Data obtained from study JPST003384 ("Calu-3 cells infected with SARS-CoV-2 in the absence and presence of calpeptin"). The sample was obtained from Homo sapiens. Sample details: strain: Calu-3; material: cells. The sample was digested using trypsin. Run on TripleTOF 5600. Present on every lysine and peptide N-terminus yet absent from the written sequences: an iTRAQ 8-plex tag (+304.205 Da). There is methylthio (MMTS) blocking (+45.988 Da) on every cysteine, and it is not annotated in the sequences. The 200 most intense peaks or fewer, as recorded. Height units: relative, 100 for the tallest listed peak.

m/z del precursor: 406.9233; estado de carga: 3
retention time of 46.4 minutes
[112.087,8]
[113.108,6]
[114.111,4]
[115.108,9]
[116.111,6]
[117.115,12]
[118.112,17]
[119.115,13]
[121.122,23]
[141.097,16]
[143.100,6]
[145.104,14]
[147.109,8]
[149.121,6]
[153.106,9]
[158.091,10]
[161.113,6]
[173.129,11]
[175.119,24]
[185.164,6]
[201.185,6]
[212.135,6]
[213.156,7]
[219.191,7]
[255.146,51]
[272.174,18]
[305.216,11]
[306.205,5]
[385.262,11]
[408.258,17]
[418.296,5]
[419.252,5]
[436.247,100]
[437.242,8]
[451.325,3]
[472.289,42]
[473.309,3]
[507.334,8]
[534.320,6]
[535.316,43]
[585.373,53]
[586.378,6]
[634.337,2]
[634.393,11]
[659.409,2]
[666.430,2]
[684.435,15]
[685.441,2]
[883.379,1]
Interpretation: MVVLSLPR (99%)
Theoretical neutral mass: 1217.7473 Da
Intensity explained: 76%
Cleavages seen: 7 of 7
Protein: Cytoplasmic dynein 1 heavy chain 1 (DYNC1H1, Q14204)
Position in protein: 991-998
Taxon: Homo sapiens
Neutral mass: 1217.748 Da
Fragment assignments:
112.09	Imm-R-NH3
113.11	tag reporter
114.11	tag reporter
115.11	tag reporter
116.11	tag reporter
117.12	tag reporter
118.11	tag reporter
119.12	tag reporter
121.12	tag reporter
158.09	y1-NH3
175.12	y1
255.15	y2-NH3
272.17	y2
305.22	intact tag
385.26	y3
436.25	b1
472.29	y4
507.33	a2
535.32	b2
585.37	y5
586.38	y5 iso1
634.39	b3
666.43	y6-H2O
684.44	y6
685.44	y6 iso1